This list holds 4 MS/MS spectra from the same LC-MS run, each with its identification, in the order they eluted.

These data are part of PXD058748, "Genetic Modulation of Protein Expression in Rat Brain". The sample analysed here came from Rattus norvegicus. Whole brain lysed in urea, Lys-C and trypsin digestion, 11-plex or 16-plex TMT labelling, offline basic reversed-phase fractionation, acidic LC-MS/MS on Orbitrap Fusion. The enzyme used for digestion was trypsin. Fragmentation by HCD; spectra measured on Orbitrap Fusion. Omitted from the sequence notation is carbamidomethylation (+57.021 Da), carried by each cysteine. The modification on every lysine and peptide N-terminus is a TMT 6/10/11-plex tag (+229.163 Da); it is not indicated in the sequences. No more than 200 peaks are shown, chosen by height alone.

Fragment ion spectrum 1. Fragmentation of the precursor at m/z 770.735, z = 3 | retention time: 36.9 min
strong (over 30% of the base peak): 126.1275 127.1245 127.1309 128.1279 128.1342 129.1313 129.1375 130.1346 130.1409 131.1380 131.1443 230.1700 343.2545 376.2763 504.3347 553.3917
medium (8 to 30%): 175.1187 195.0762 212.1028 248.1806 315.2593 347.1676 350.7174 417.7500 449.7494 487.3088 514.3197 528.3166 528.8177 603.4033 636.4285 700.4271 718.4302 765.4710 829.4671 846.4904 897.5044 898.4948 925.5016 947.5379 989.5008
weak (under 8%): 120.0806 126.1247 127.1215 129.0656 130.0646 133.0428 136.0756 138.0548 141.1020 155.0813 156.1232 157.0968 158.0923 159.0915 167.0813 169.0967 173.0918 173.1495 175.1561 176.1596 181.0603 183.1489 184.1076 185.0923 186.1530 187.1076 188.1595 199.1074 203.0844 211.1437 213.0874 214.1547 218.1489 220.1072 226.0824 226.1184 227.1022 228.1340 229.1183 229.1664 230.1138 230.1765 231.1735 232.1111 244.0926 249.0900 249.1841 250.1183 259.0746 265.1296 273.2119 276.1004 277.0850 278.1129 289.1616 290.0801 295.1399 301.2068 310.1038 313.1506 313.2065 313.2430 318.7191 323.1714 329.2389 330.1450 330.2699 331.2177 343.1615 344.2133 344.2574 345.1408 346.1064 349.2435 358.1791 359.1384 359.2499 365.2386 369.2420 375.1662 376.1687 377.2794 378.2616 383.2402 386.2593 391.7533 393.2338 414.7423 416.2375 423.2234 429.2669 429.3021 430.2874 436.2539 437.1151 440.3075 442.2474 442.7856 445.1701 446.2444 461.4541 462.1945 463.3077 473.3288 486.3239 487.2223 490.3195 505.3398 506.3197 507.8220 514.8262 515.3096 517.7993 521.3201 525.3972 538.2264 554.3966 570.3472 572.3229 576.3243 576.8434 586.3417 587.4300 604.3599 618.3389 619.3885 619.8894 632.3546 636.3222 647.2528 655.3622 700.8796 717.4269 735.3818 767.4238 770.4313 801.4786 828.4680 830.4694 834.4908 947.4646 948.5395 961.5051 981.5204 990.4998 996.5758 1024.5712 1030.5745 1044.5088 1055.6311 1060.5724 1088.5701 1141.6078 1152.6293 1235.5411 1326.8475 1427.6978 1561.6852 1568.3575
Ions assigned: 376.2763 y1 +K, 504.3347 y2 +Q, 603.4033 y3 +V, 718.4302 y4 +D, 846.4904 y5 +Q, 947.5379 y6 +T, 343.2545 b1 +L, 440.3075 b2 +P, 553.3917 b3 +L, 700.4271 b4 +M[Oxidation], 829.4671 b5 +E, 989.5008 b6 +C, 1088.5701 b7 +V, 359.2499 y1-NH3, 486.3239 y2-H2O, 487.3088 y2-NH3, 350.7174 y4-H2O++, 414.7423 y5-H2O++, 1030.5745 y7-CH4SO, 636.4285 b4-CH4SO, 765.4710 b5-CH4SO, 925.5016 b6-CH4SO, 1024.5712 b7-CH4SO, 1152.6293 b8-CH4SO, 315.2593 a1, 525.3972 a3, 801.4786 a5, 961.5051 a6, 1060.5724 a7, 343.1615 int QDV, 345.1408 int TQD, 358.1791 int PLM[Oxidation], 437.1151 int M[Oxidation]EC, 487.2223 int PLM[Oxidation]E, 647.2528 int PLM[Oxidation]EC, 133.0428 imm(C(cam)), 230.1700 cleaved tag, 126.1247 tag reporter, 126.1275 tag reporter, 127.1215 tag reporter, 127.1245 tag reporter, 127.1309 tag reporter, 128.1279 tag reporter, 128.1342 tag reporter, 129.1313 tag reporter, 129.1375 tag reporter, 130.1346 tag reporter, 130.1409 tag reporter, 131.1380 tag reporter, 131.1443 tag reporter, 231.1735 cleaved tag 13C, 344.2574 b1 13C, 377.2794 y1 13C, 505.3398 y2 13C, 554.3966 b3 13C, 830.4694 b5 13C, 948.5395 y6 13C, 990.4998 b6 13C
Leading candidate: LPLM[Oxidation]ECVQM[Oxidation]TQDVQK
Posterior probability: 99%
Molecular formula: C92[13C]8H170N22[15N]2O31S3; Theoretical neutral mass: 2309.1835 Da; Source protein: ATP-dependent 6-phosphofructokinase, platelet type (Pfkp, P47860); Organism: Rattus norvegicus; Precursor neutral mass: 2309.183 Da

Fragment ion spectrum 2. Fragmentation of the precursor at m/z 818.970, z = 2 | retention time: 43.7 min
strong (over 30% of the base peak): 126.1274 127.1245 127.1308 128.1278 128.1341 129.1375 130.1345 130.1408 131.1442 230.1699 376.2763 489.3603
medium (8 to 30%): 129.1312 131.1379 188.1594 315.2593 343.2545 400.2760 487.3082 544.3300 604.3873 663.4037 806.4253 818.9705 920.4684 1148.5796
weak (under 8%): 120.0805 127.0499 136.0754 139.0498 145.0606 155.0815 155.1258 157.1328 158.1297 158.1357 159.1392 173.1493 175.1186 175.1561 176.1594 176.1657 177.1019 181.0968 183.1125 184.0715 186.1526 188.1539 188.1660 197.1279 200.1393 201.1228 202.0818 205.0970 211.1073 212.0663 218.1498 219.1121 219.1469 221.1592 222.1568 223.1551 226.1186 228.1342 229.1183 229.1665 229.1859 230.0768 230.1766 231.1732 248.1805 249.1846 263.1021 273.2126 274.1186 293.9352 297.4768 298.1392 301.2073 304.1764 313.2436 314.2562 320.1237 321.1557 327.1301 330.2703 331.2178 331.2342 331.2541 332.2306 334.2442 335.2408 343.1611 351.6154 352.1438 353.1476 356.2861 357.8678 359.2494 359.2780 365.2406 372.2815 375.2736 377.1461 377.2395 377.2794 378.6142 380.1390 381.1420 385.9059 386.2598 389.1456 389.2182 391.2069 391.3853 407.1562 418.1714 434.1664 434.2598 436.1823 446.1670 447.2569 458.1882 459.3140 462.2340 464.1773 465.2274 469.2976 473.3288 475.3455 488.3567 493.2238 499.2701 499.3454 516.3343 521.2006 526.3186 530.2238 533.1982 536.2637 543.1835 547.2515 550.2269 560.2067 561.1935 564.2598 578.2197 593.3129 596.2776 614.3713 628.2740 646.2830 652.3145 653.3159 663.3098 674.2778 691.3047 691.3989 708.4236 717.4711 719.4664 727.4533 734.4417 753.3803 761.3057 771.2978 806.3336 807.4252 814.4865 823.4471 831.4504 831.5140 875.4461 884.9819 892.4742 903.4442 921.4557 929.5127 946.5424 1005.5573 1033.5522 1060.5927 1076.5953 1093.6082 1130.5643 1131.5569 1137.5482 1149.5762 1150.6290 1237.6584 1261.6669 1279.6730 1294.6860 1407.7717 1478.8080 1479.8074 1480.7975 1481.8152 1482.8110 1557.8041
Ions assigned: 376.2763 y1 +K, 489.3603 y2 +I, 604.3873 y3 +D, 717.4711 y4 +I, 831.5140 y5 +N, 946.5424 y6 +D, 1093.6082 y7 +F, 1150.6290 y8 +G, 1237.6584 y9 +S, 1294.6860 y10 +G, 343.2545 b1 +I, 400.2760 b2 +G, 487.3082 b3 +S, 544.3300 b4 +G, 691.3989 b5 +F, 806.4253 b6 +D, 920.4684 b7 +N, 1033.5522 b8 +I, 1148.5796 b9 +D, 1261.6669 b10 +I, 359.2494 y1-NH3, 814.4865 y5-NH3, 929.5127 y6-NH3, 469.2976 b3-H2O, 526.3186 b4-H2O, 903.4442 b7-NH3, 1130.5643 b9-H2O, 1131.5569 b9-NH3, 315.2593 a1, 372.2815 a2, 459.3140 a3, 516.3343 a4, 663.4037 a5, 892.4742 a7, 1005.5573 a8, 818.9705 p++, 127.0499 int GS-H2O, 145.0606 int GS, 177.1019 int GF-CO, 184.0715 int GSG-H2O, 200.1393 int NI-CO, 201.1228 int ID-CO, 202.0818 int GSG, 205.0970 int GF, 228.1342 int NI, 229.1183 int ID, 230.0768 int DN, 263.1021 int FD, 320.1237 int GFD, 343.1611 int DNI, 377.1461 int FDN, 407.1562 int SGFD, 434.1664 int GFDN, 458.1882 int DNID, 120.0805 imm(F), 230.1699 cleaved tag, 126.1274 tag reporter, 127.1245 tag reporter, 127.1308 tag reporter, 128.1278 tag reporter, 128.1341 tag reporter, 129.1312 tag reporter, 129.1375 tag reporter, 130.1345 tag reporter, 130.1408 tag reporter, 131.1379 tag reporter, 131.1442 tag reporter, 231.1732 cleaved tag 13C, 377.2794 y1 13C, 807.4252 b6 13C, 1149.5762 b9 13C
Leading candidate: IGSGFDNIDIK
Posterior probability: 99%
Molecular formula: C68[13C]8H123N15[15N]2O22; Theoretical neutral mass: 1635.9238 Da; Source protein: C-terminal-binding protein 1 (Ctbp1, Q9Z2F5); Organism: Rattus norvegicus; Precursor neutral mass: 1635.925 Da

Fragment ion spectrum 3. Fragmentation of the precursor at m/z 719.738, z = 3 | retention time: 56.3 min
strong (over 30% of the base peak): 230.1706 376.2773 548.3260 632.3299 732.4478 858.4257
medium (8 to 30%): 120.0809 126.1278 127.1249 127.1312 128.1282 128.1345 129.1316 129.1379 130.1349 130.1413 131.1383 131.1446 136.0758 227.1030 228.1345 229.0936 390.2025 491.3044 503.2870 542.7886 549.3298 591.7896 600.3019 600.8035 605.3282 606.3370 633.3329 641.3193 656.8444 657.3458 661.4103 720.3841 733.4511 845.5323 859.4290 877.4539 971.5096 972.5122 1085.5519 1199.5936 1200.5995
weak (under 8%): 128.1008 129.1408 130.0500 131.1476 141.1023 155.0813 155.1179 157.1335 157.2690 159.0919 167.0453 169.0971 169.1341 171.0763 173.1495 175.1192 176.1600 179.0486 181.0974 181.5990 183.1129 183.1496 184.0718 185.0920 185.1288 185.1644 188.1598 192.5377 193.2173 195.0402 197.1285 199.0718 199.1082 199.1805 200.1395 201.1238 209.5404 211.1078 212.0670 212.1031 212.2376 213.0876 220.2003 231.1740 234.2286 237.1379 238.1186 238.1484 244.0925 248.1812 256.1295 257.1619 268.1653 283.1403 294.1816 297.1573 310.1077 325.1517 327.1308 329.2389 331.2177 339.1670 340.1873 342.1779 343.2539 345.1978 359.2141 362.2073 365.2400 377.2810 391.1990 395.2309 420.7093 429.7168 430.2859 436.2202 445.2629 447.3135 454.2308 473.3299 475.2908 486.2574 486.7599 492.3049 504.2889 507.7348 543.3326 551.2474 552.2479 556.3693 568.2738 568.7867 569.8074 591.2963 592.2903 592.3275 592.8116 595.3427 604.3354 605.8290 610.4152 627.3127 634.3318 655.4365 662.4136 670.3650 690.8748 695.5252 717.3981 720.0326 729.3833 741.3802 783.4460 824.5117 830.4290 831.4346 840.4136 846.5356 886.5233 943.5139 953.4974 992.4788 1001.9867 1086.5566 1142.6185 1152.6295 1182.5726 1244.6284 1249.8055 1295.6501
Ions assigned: 376.2773 y1 +K, 491.3044 y2 +D, 548.3260 y3 +G, 661.4103 y4 +L, 732.4478 y5 +A, 845.5323 y6 +I, 390.2025 b1 +C, 503.2870 b2 +I, 632.3299 b3 +E, 729.3833 b4 +P, 858.4257 b5 +E, 971.5096 b6 +L, 1085.5519 b7 +N, 1199.5936 b8 +N, 840.4136 b5-H2O, 953.4974 b6-H2O, 1182.5726 b8-NH3, 1295.6501 b9-NH3, 362.2073 a1, 475.2908 a2, 604.3354 a3, 830.4290 a5, 943.5139 a6, 157.1335 int IA-CO, 185.1288 int IA, 199.1082 int EP-CO, 200.1395 int LN-CO, 227.1030 int EP, 228.1345 int LN, 229.0936 int NN, 340.1873 int IEP, 342.1779 int LNN, 454.2308 int PELN, 568.2738 int PELNN, 230.1706 cleaved tag, 126.1278 tag reporter, 127.1249 tag reporter, 127.1312 tag reporter, 128.1282 tag reporter, 128.1345 tag reporter, 129.1316 tag reporter, 129.1379 tag reporter, 129.1408 tag reporter, 130.1349 tag reporter, 130.1413 tag reporter, 131.1383 tag reporter, 131.1446 tag reporter, 131.1476 tag reporter, 231.1740 cleaved tag 13C, 377.2810 y1 13C, 492.3049 y2 13C, 504.2889 b2 13C, 549.3298 y3 13C, 633.3329 b3 13C, 634.3318 b3 13C2, 662.4136 y4 13C, 733.4511 y5 13C, 831.4346 a5 13C, 846.5356 y6 13C, 859.4290 b5 13C, 972.5122 b6 13C, 1086.5566 b7 13C, 1200.5995 b8 13C
Leading candidate: CIEPELNNLIALGDK
Posterior probability: 99%
Molecular formula: C89[13C]8H163N21[15N]2O29S; Theoretical neutral mass: 2156.1917 Da; Precursor neutral mass: 2156.192 Da

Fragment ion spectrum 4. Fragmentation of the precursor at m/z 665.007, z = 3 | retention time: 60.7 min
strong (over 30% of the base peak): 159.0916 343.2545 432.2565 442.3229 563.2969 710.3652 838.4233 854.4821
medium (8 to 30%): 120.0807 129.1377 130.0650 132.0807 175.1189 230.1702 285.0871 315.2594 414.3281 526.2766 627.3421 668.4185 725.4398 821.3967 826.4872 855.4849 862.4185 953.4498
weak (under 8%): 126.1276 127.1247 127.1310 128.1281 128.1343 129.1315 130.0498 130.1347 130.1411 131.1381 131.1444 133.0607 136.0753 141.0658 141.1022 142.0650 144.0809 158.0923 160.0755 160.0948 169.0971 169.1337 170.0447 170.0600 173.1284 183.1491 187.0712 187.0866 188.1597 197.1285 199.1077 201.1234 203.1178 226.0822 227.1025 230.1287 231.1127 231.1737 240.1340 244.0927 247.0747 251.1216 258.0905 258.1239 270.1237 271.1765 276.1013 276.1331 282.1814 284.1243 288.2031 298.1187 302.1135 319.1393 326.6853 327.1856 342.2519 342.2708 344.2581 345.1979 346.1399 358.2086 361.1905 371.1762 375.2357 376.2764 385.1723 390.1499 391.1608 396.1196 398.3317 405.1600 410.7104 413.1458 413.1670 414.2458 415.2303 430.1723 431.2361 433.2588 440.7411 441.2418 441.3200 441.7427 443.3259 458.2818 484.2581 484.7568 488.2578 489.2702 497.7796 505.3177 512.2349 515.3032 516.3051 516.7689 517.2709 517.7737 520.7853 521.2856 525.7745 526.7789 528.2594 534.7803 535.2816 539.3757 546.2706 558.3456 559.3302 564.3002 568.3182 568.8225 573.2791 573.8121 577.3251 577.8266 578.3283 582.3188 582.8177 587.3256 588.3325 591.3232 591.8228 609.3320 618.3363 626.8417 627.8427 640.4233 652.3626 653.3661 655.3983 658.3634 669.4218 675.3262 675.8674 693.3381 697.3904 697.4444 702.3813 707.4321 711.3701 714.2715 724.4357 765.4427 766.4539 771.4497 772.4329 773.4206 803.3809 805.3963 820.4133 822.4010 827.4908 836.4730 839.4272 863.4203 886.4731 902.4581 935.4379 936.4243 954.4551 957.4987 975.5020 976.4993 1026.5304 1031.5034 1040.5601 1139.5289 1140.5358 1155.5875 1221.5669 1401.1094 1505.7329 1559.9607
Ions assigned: 175.1189 y1 +R, 288.2031 y2 +L, 375.2357 y3 +S, 432.2565 y4 +G, 563.2969 y5 +M, 710.3652 y6 +F, 838.4233 y7 +Q, 953.4498 y8 +D, 1139.5289 y9 +W, 343.2545 b1 +I, 442.3229 b2 +V, 539.3757 b3 +P, 668.4185 b4 +E, 725.4398 b5 +G, 854.4821 b6 +E, 1040.5601 b7 +W, 1155.5875 b8 +D, 158.0923 y1-NH3, 271.1765 y2-NH3, 358.2086 y3-NH3, 414.2458 y4-H2O, 415.2303 y4-NH3, 546.2706 y5-NH3, 693.3381 y6-NH3, 820.4133 y7-H2O, 821.3967 y7-NH3, 410.7104 y7-H2O++, 935.4379 y8-H2O, 936.4243 y8-NH3, 707.4321 b5-H2O, 836.4730 b6-H2O, 315.2594 a1, 414.3281 a2, 640.4233 a4, 697.4444 a5, 826.4872 a6, 169.1337 int VP-CO, 173.1284 int SL-CO, 187.0712 int EG, 197.1285 int VP, 199.1077 int PE-CO, 201.1234 int SL, 227.1025 int PE, 244.0927 int DQ, 258.0905 int MGS-H2O, 276.1013 int MGS, 276.1331 int QF, 284.1243 int PEG, 302.1135 int WD, 391.1608 int DQF, 413.1670 int PEGE, 430.1723 int WDQ, 714.2715 int PEGEWD, 120.0807 imm(F), 159.0916 imm(W), 230.1702 cleaved tag, 126.1276 tag reporter, 127.1247 tag reporter, 127.1310 tag reporter, 128.1281 tag reporter, 128.1343 tag reporter, 129.1315 tag reporter, 129.1377 tag reporter, 130.1347 tag reporter, 130.1411 tag reporter, 131.1381 tag reporter, 131.1444 tag reporter, 160.0948 imm(W) 13C, 231.1737 cleaved tag 13C, 344.2581 b1 13C, 433.2588 y4 13C, 443.3259 b2 13C, 564.3002 y5 13C, 669.4218 b4 13C, 711.3701 y6 13C, 822.4010 y7-NH3 13C, 827.4908 a6 13C, 839.4272 y7 13C, 855.4849 b6 13C, 954.4551 y8 13C, 1140.5358 y9 13C
Leading candidate: IVPEGEWDQFMGSLR
Posterior probability: 99%
Molecular formula: C87[13C]4H138N21[15N]O26S; Theoretical neutral mass: 1991.9978 Da; Source protein: tRNA (cytosine(34)-C(5))-methyltransferase (Nsun2, D4A3S8); Organism: Rattus norvegicus; Precursor neutral mass: 1991.999 Da